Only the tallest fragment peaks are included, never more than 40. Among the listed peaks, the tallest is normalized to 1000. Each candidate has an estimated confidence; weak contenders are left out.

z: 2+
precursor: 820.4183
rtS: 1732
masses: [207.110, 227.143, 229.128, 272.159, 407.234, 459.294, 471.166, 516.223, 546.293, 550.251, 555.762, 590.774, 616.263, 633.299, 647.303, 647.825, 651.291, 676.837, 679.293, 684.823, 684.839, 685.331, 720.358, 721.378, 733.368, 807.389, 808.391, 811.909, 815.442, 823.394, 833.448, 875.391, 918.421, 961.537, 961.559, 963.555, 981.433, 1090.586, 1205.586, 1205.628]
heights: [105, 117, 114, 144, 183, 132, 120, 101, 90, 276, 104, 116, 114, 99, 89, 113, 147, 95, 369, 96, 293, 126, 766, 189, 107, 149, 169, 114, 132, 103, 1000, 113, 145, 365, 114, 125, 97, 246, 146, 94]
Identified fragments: y4 = 459.294; y7 +PNY = 833.448; y8 +K = 961.537; y9 +E = 1090.586; y10 +D = 1205.628; y11 2+ +Y = 684.839; y12 2+ +A = 720.358; b3 +SLA = 272.159; b5 +YD = 550.251; b6 +E = 679.293; b7 +K = 807.389; prec-NH3 2+ = 811.909
Peptide: SLAYDEKPNYQALK
Certainty: very high, 99%
Close rivals: none close
PTMs: none; Formula: C74H114N18O24; Calculated monoisotopic mass: 1638.8253 Da; Share of listed intensity explained: 54%; Backbone bonds with an ion: 7 of 13; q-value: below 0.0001; Protein match: Serine/threonine-protein kinase VRK2 (VRK2, Q86Y07); Residues: 297-310; Specificity: one end was not made by the enzyme; Order not fixed by the main ion series: S1-L2, P8-Y10, Q11-K14

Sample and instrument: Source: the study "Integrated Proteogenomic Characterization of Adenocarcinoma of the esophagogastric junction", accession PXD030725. Taxonomy: Homo sapiens. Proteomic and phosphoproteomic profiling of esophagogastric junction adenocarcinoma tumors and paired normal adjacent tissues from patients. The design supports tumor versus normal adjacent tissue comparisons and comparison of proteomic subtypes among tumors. Sample conditions: material: esophagogastric junction tissue. Proteins were proteolysed with trypsin. The instrument in this experiment was autoflex.